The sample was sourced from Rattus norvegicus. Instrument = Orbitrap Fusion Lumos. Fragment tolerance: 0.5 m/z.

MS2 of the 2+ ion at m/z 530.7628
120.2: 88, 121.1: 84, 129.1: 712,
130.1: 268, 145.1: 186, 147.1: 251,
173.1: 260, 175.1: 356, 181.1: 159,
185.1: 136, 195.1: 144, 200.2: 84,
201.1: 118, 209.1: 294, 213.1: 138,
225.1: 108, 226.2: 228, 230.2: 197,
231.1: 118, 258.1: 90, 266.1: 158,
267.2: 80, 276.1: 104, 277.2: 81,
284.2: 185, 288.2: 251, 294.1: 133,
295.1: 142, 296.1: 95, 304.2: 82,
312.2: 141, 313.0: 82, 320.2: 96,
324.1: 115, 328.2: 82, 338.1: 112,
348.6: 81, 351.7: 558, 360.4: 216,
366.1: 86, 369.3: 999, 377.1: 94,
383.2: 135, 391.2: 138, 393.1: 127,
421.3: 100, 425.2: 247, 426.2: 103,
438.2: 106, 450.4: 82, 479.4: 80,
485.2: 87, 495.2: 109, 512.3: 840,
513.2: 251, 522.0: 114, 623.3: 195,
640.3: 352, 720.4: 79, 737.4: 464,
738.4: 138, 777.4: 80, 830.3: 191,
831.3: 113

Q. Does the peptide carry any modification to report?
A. Yes. Mods: ammonia loss on the N-terminus.

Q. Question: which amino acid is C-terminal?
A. Residue: arginine (R).

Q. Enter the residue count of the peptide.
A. Length: 9 residues.

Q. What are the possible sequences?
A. {"[-17.0265]-QPDPQSHLR": "firm"}

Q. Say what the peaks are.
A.
175.1	y1
181.1	a2
209.1	b2
288.2	y2
324.1	b3
369.3	y6++
425.2	y3
495.2	y4-NH3
512.3	y4
513.2	y4 13C
623.3	y5-NH3
640.3	y5
720.4	y6-NH3
737.4	y6
738.4	y6 13C

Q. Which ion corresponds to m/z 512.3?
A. Assignment for m/z 512.3: y4, i.e. the last 4 residues (SHLR), charge 1+.

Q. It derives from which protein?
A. Calpastatin (Cast, P27321), residues 339 to 347.

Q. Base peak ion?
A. The peak at m/z 369.3 is y6++: the last 6 residues (PQSHLR), charge 2+.

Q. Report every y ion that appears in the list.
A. y1, y2, y3, y4, y5 and y6.